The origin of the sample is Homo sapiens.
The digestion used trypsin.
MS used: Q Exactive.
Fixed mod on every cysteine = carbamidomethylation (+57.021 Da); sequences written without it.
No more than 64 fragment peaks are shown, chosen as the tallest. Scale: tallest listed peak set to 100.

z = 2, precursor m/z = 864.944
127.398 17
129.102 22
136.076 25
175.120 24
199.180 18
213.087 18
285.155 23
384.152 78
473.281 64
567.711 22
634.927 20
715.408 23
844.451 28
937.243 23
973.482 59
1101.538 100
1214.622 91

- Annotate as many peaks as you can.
  y1 175.120
y4 473.281
y6 715.408
y7 844.451
y8 973.482
y9 1101.538
y10 1214.622
b2-H2O 213.087
b4-H2O 384.152
internal NGL 285.155

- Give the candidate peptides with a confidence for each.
  ETNGLLQEELEGLQR
Estimated probability: 99%